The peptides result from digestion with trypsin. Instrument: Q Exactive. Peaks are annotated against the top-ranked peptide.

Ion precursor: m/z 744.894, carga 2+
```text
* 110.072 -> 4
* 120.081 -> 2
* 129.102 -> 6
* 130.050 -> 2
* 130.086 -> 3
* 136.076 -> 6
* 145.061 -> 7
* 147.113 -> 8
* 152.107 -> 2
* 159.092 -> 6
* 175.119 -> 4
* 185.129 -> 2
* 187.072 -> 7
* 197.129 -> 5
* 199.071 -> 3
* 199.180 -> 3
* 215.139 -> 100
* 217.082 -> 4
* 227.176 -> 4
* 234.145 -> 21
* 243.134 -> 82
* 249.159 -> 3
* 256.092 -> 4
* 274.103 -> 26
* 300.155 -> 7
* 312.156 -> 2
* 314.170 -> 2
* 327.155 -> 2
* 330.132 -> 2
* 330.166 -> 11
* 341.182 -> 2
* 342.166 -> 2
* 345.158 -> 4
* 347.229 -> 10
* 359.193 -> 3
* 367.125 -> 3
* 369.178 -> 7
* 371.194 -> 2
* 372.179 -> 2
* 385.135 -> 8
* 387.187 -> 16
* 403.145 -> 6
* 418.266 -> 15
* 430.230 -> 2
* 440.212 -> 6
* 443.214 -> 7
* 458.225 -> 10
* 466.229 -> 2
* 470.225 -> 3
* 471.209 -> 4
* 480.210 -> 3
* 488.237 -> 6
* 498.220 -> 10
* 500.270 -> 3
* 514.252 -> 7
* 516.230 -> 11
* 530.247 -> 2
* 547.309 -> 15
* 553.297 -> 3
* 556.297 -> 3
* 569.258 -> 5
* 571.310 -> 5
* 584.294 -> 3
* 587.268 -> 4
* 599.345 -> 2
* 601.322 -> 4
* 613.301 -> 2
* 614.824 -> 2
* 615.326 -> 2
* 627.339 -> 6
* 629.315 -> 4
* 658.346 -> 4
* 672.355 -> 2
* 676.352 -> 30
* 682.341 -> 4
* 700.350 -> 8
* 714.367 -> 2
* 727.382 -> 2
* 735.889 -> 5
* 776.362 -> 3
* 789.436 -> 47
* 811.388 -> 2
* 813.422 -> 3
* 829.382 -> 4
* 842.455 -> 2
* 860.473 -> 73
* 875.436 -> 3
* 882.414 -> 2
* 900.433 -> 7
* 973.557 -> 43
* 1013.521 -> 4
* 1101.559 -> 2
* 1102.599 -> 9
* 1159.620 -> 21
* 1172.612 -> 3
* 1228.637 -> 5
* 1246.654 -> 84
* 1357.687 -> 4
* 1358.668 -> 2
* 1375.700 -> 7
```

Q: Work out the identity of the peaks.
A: y1 +K at 147.113, y2 +S at 234.145, y3 +L at 347.229, y4 +A at 418.266, y5 +E at 547.309, y6 +E at 676.352, y7 +L at 789.436, y8 +A at 860.473, y9 +L at 973.557, y10 +E at 1102.599, y11 +G at 1159.620, y12 +S at 1246.654, y13 +E at 1375.700, b2 +LE at 243.134, b3 +S at 330.166, b4 +G at 387.187, b5 +E at 516.230, b6 +L at 629.315, b7 +A at 700.350, y1-H2O at 129.102, y1-NH3 at 130.086, y6-H2O at 658.346, y8-H2O at 842.455, y11-H2O²⁺ at 571.310, y12-H2O at 1228.637, y12-H2O²⁺ at 614.824, y13-H2O at 1357.687, y13-NH3 at 1358.668, b3-H2O at 312.156, b4-H2O at 369.178, b5-H2O at 498.220, b7-H2O at 682.341, a2 at 215.139, a4 at 359.193, a5 at 488.237, a6 at 601.322, a7 at 672.355, prec-H2O²⁺ at 735.889, SG internal at 145.061, LA internal at 185.129, GE internal at 187.072, ES-H2O internal at 199.071, ES internal at 217.082, ESG-H2O internal at 256.092, ESG internal at 274.103, GEL internal at 300.155, ELA internal at 314.170, EEA internal at 330.132, GELA internal at 371.194, LEE internal at 372.179, ESGE internal at 403.145, ALEE internal at 443.214, y12-H2O²⁺ M+1 at 615.326

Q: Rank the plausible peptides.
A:
- LESGELALEEALSK 0.99

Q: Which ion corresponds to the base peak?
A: The ion observed at m/z 215.139 is a2. It represents the first 2 residues (LE), charge 1+, minus CO.